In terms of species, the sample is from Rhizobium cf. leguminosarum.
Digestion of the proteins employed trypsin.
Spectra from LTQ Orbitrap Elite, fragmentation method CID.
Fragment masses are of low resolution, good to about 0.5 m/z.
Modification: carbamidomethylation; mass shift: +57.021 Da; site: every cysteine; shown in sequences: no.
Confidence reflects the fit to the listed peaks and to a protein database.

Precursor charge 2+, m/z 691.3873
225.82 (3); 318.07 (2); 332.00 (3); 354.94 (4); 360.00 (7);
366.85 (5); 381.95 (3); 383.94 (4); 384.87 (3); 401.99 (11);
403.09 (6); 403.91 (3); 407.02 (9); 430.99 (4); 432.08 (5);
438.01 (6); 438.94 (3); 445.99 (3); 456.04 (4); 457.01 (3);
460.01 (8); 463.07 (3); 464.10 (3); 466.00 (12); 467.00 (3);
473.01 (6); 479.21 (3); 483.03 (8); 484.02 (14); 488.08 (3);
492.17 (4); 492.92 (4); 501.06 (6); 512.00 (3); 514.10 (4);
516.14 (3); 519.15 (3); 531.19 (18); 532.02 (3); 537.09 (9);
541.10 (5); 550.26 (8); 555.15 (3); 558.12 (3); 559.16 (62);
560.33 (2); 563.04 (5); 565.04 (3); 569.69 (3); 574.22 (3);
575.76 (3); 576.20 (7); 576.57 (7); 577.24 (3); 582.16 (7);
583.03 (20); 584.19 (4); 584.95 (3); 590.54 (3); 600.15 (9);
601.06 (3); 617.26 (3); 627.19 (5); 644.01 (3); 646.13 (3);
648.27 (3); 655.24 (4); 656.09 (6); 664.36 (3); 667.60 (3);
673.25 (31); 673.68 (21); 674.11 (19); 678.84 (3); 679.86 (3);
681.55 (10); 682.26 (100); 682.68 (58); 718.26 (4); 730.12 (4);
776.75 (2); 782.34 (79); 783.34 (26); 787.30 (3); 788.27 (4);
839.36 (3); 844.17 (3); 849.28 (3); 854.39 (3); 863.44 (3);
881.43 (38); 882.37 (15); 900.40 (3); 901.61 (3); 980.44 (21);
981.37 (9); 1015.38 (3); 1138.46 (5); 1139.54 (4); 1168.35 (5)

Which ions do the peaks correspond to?
682.26 precursor-H2O^2+; 782.34 y8; 881.43 y9; 783.34 y8 isotope; 980.44 y10 or b10; 583.03 b6-NH3; 882.37 y9 isotope; 484.02 b5-NH3; 401.99 b4; 600.15 b6; 483.03 b5-H2O; 582.16 b6-H2O; 501.06 b5; 1138.46 y12; 1139.54 y12 isotope; 584.19 b6-NH3 isotope; 383.94 b4-H2O; 601.06 b6 isotope

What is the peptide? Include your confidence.
QDGTVVPALVGPTK
How sure: 0.95
Could also be: none in contention

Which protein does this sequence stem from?
Glucose dehydrogenase (A4A59_36300, A0A154IQN6, Rhizobium leguminosarum), residues 475 to 488 (other genes whose proteins hold it: 12).